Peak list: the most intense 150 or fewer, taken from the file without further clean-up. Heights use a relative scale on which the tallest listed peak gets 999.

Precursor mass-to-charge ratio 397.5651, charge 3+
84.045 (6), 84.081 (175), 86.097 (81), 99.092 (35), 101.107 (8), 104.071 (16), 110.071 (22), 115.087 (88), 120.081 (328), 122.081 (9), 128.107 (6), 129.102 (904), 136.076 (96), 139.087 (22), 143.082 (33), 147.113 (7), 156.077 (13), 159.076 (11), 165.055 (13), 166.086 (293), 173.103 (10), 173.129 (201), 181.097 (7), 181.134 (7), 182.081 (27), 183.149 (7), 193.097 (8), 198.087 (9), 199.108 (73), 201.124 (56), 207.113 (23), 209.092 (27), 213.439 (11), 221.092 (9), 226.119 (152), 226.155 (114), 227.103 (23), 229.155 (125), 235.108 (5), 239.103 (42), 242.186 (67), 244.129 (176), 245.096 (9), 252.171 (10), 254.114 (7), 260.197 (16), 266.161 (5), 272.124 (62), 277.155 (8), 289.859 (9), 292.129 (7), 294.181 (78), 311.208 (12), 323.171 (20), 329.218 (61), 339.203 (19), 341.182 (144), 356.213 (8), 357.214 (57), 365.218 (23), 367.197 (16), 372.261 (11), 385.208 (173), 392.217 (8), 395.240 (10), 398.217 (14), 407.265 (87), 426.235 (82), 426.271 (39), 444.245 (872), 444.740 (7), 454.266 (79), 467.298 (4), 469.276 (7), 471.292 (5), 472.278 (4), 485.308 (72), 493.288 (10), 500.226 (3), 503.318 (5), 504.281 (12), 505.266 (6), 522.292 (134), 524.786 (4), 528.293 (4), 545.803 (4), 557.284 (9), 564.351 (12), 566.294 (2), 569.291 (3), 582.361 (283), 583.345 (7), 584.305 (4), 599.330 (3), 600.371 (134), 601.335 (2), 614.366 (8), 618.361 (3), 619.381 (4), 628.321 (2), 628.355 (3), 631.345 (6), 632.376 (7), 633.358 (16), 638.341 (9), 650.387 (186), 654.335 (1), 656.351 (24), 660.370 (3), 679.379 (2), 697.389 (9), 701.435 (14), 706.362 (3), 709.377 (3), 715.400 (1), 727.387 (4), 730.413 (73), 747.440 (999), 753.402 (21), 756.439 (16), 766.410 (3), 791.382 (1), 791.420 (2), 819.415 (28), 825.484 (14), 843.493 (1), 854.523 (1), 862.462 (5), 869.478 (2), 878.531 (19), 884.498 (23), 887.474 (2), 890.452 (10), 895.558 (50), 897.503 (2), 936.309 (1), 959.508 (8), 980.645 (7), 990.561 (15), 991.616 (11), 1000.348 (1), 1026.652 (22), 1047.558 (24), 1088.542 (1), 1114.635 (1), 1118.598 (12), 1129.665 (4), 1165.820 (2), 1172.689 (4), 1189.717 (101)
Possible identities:
#1 SIKDPKDLKF [near certain, 99%]
Formula: C55H91N13O16; Calculated monoisotopic mass: 1189.6707 Da; Error: +2.3 ppm; Matched intensity: 62%; Bond coverage: 8 of 9; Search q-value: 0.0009
Ion assignments: 84.081: immonium K-NH3, 86.097: immonium L/I, 101.107: immonium K, 120.081: immonium F, 166.086: y1+, 173.129: a2+, 201.124: b2+, 226.155: PK internal, 242.186: IK internal, 244.129: KD internal, 277.155: y2-NH3+, 294.181: y2+, 311.208: b3-H2O+, 329.218: b3+, 341.182: KDP internal, 357.214: IKD internal, 365.218: y6-H2O++, 407.265: y3+, 426.235: b4-H2O+, 444.245: b4+, 454.266: IKDP internal, 469.276: KDPK internal, 485.308: KDLK internal, 504.281: y4-H2O+, 505.266: y4-NH3+, 522.292: y4+, 582.361: PKDLK internal, 632.376: y5-H2O+, 633.358: y5-NH3+, 650.387: y5+, 730.413: y6-NH3+, 747.440: y6+, 766.410: b7-H2O+, 862.462: y7+, 897.503: b8+, 990.561: y8+

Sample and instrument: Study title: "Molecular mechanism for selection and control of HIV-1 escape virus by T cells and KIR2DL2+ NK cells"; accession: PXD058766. Species in the dataset: Homo sapiens and Human immunodeficiency virus 1. Sample conditions: strain: CD4.221-C*12:02; material: B lymphoblastoid cells; treatment: HIV-1 NL4-3 PolV472A infection; genotype: virus Pol V472A mutant; time: 3 days post infection; extract: HLA class I peptides (W6/32 immunoprecipitation); fraction: even fraction pool. These are peptides measured without any protease digest. Acquisition instrument: Q Exactive HF.